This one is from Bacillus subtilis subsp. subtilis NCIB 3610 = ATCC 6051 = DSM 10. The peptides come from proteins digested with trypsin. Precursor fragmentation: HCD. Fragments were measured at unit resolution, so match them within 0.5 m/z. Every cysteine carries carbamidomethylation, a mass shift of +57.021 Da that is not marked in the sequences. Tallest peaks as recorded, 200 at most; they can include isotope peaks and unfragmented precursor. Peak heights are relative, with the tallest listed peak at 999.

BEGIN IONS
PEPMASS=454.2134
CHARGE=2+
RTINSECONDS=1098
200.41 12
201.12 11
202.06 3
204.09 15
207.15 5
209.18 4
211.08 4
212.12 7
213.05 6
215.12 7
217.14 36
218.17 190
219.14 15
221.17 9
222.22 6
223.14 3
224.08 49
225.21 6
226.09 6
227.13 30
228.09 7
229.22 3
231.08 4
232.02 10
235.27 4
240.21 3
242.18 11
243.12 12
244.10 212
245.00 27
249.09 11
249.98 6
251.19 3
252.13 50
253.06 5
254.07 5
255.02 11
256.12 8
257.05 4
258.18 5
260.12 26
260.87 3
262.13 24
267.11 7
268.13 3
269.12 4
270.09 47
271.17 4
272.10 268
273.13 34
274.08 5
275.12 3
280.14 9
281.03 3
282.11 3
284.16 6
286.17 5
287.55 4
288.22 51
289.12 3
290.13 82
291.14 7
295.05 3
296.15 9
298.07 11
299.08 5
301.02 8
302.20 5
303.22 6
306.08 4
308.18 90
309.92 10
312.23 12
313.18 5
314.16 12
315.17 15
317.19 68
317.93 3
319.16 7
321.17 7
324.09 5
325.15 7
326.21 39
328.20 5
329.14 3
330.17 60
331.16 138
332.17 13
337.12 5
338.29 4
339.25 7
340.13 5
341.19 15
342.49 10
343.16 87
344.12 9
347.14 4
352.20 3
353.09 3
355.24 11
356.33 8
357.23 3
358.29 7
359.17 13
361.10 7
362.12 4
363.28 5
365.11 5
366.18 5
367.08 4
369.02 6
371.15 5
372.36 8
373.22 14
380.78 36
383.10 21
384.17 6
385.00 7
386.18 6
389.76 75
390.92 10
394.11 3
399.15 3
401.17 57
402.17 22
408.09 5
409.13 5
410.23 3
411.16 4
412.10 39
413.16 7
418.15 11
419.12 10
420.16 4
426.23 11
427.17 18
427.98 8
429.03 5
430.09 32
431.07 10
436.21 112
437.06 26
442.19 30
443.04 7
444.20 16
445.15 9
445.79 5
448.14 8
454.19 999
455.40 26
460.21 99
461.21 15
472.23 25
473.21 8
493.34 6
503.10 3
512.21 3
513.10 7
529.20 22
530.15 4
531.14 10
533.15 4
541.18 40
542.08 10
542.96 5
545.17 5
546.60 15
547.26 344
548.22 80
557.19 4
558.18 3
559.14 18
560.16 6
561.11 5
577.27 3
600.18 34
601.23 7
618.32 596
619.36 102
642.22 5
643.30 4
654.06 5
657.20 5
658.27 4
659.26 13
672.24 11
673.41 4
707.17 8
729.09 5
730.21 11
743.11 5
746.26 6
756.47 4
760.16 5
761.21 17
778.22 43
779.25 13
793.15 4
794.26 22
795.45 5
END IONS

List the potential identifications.
ECASELAK
Certainty: almost certain

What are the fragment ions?
218.17 -> y2, 262.13 -> a2, 272.10 -> b2-18, 290.13 -> b2, 331.16 -> y3, 343.16 -> b3-18, 389.76 -> y7^2, 430.09 -> b4-18, 431.07 -> b4-18+i, 442.19 -> y4-18, 443.04 -> y4-18+i, 460.21 -> y4, 461.21 -> y4+i, 529.20 -> y5-18, 530.15 -> y5-18+i, 547.26 -> y5, 548.22 -> y5+i, 559.14 -> b5-18, 560.16 -> b5-18+i, 618.32 -> y6, 619.36 -> y6+i

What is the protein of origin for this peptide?
Putative competence-damage inducible protein (cinA, P46323), residues 335 to 342.

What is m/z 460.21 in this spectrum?
It is y4 at m/z 460.21: the last 4 residues (ELAK), charge 1+.